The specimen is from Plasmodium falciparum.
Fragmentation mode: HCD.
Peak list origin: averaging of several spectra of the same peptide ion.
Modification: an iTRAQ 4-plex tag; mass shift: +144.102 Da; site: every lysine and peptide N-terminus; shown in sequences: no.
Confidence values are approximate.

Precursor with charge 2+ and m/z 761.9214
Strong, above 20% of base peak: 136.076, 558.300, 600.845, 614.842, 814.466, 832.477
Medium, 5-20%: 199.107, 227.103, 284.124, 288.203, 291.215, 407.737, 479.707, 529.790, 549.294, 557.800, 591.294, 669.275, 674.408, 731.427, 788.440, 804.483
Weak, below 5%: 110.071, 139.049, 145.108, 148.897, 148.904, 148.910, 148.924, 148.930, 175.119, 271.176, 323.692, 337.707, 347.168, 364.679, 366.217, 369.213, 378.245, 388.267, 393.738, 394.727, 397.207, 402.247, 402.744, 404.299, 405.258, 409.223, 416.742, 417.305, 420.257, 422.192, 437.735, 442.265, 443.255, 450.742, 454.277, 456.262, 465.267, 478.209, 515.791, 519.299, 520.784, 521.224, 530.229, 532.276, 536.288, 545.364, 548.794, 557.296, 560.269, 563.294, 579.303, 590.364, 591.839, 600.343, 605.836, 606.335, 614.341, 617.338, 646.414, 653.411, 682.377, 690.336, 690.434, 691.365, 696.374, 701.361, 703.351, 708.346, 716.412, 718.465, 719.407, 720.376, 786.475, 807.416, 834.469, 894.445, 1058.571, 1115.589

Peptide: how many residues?
The peptide is 11 residues long.

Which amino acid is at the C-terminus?
L/I = leucine or isoleucine.

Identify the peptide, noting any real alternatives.
KQEGTPEGLYL
Reliability: 99%
Other candidates: nothing close

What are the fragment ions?
136.076 -> Imm-Y; 145.108 -> cleaved tag; 199.107 -> internal TP; 227.103 -> internal PE; 284.124 -> internal PEG; 397.207 -> internal PEGL; 407.737 -> b5-H2O++; 416.742 -> b5++; 417.305 -> b1+; 456.262 -> b6-H2O++; 465.267 -> y4+; 520.784 -> b7-H2O++; 529.790 -> b7++; 545.364 -> b2+; 549.294 -> b8-H2O++; 558.300 -> b8++; 560.269 -> internal PEGLY; 605.836 -> b9-H2O++; 606.335 -> b9-NH3++; 614.842 -> b9++; 646.414 -> a3+; 674.408 -> b3+; 691.365 -> y6+; 696.374 -> b10++; 731.427 -> b4+; 804.483 -> a5+; 814.466 -> b5-H2O+; 832.477 -> b5+; 1058.571 -> b7+; 1115.589 -> b8+

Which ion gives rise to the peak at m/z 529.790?
The signal at m/z 529.790 is annotated b7++: the first 7 residues (KQEGTPE), charge 2+.

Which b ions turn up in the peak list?
b1, b2, b3, b4, b5, b7, b8, b9 and b10.

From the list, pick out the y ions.
y4 and y6.